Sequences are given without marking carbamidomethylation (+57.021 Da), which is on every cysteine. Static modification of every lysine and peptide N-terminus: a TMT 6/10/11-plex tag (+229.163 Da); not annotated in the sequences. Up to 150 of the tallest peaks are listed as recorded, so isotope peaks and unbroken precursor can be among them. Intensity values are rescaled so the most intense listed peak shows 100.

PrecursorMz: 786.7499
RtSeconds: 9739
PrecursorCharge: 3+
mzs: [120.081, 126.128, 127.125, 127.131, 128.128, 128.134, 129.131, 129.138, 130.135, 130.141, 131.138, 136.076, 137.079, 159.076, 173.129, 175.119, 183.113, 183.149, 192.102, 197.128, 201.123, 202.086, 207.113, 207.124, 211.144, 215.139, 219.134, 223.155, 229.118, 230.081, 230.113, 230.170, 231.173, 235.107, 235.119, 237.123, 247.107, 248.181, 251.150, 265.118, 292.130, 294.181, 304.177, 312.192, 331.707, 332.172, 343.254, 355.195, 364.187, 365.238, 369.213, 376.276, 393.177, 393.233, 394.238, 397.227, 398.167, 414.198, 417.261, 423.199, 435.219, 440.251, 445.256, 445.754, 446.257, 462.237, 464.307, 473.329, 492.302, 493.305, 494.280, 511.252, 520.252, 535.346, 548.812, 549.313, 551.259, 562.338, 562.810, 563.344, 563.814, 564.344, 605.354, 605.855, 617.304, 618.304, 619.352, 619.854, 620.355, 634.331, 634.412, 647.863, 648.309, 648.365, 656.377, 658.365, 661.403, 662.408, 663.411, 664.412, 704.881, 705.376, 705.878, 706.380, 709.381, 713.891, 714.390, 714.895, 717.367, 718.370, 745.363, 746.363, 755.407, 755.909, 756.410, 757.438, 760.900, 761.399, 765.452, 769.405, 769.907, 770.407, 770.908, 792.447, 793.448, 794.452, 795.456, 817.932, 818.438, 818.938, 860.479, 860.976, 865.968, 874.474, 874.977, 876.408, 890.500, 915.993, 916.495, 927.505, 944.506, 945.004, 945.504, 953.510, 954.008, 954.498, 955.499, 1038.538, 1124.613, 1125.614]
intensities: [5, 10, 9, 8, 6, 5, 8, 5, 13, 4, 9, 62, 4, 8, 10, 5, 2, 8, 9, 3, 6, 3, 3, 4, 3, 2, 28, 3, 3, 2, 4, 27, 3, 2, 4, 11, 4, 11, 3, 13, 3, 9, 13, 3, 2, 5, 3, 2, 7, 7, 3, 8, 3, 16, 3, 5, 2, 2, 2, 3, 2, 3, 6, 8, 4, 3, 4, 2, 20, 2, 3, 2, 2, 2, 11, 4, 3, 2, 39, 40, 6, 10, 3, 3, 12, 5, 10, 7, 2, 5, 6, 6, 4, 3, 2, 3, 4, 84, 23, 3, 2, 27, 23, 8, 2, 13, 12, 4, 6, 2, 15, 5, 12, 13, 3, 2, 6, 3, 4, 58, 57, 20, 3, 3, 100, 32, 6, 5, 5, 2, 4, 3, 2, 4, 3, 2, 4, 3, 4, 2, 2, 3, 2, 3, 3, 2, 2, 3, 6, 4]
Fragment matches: y2 = 219.134; b1 = 393.233; b2 = 492.302; b3 = 563.344; b4 = 662.408; b5 = 793.448; b6 = 890.500; b8 = 1124.613; b8++ = 562.810; b9++ = 619.352; b10++ = 647.863; b11++ = 705.376; b12++ = 769.405; b13++ = 817.932; b14++ = 874.474; b16++ = 953.510; y2-H2O = 201.123; y3-H2O = 364.187; y4-H2O = 435.219; b14-NH3++ = 865.968; b15-H2O++ = 915.993; b16-H2O++ = 944.506; b16-NH3++ = 945.004; a1 = 365.238; a2 = 464.307; a3 = 535.346; a4 = 634.412; a5 = 765.452; internal TG = 159.076; internal PL-CO = 183.149; internal LT-H2O = 197.128; internal AY-CO = 207.113; internal PH-CO = 207.124; internal PL = 211.144; internal LT = 215.139; internal HI-CO = 223.155; internal TGA = 230.113; internal AY = 235.107; internal PH = 235.119; internal YT-CO = 237.123; internal YT-H2O = 247.107; internal HI = 251.150; internal YT = 265.118; internal GAY = 292.130; internal PLT-H2O = 294.181; internal PLT = 312.192; internal PPH = 332.172; internal PLTG = 369.213; internal TGAY = 393.177; internal GDQP = 398.167; internal IGDQ = 414.198; internal HIGD = 423.199; internal QPLT = 440.251; internal PPHI = 445.256; internal PHIGD = 520.252; internal PPHIGD = 617.304; internal PHIGDQ = 648.309; Y immonium = 136.076; cleaved tag = 230.170; reporter = 126.128; reporter = 127.125; reporter = 127.131; reporter = 128.128; reporter = 128.134; reporter = 129.131; reporter = 129.138; reporter = 130.135; reporter = 130.141; reporter = 131.138; Y immonium 13C = 137.079; cleaved tag 13C = 231.173; b1 13C = 394.238; b2 13C = 493.305; b3 13C = 564.344; internal PPHIGD 13C = 618.304; b9++ 13C = 619.854; b9++ 13C2 = 620.355; b10++ 13C = 648.365; b4 13C = 663.411; b4 13C2 = 664.412; b11++ 13C = 705.878; b11++ 13C2 = 706.380; b12++ 13C = 769.907; b12++ 13C2 = 770.407; b12++ 13C3 = 770.908; b5 13C = 794.452; b5 13C2 = 795.456; b13++ 13C = 818.438; b13++ 13C2 = 818.938; b14++ 13C = 874.977; b15-H2O++ 13C = 916.495; b16-NH3++ 13C = 945.504; b16++ 13C = 954.008; b8 13C = 1125.614
Ranked matches: {"YVAVMPPHIGDQPLTGAYTV": "99%"}
Mods: only the fixed ones
Molecular formula: C106[13C]4H169N24[15N]O30S
Monoisotopic mass: 2357.2292 Da
Bonds covered: 15 of 19
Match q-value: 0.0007
Source protein: Flavin reductase (NADPH) (BLVRB, P30043)
Species: Homo sapiens

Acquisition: The material is from Homo sapiens. Recorded for this sample: material: lung tissue; clinical group: never-smoker lung adenocarcinoma without EGFR or ALK alteration; extract: tryptic peptides, high-pH reversed-phase fraction, global proteome; fraction: 6. Protease: trypsin. These are HCD spectra acquired on Q Exactive.